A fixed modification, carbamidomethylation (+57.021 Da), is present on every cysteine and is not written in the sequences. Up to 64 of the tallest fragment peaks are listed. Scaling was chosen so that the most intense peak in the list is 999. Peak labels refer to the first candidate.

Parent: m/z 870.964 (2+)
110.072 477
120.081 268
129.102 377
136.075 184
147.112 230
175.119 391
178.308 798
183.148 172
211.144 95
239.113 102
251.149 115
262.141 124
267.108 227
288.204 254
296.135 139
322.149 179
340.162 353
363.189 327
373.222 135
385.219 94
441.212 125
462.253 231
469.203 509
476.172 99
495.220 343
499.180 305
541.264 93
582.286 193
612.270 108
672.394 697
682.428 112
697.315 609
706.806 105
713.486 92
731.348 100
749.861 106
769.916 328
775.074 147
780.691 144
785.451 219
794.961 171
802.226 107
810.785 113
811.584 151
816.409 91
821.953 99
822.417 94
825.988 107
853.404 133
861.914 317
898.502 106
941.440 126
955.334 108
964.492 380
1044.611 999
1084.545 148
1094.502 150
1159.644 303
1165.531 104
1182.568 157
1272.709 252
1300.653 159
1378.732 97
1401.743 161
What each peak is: [(147.112, "y1 +K"), (262.141, "y2 +D"), (363.189, "y3 +T"), (462.253, "y4 +V"), (672.394, "y6 +PI"), (1044.611, "y9 +PFK"), (1159.644, "y10 +D"), (1272.709, "y11 +L"), (1401.743, "y12 +E"), (769.916, "y13^2 +H"), (340.162, "b3 +TTH"), (469.203, "b4 +E"), (582.286, "b5 +L"), (697.315, "b6 +D"), (941.440, "b8 +PF"), (1378.732, "b12"), (129.102, "y1-H2O"), (322.149, "b3-H2O"), (441.212, "a4"), (183.148, "internal PI-CO"), (211.144, "internal PI"), (239.113, "internal TH"), (267.108, "internal HE"), (373.222, "internal PFK"), (495.220, "internal HELD"), (682.428, "internal PFKPIV"), (110.072, "imm(H)"), (120.081, "imm(F)")]
Candidate: TTHELDPFKPIVTDK, secure
Modifications: none | Molecular formula: C79H125N19O25 | Monoisotopic mass: 1739.9094 Da | Bonds covered: 11 of 14 | Measured neutral mass: 1739.913 Da

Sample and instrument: Digested with trypsin. Acquired on Orbitrap Fusion Lumos with HCD.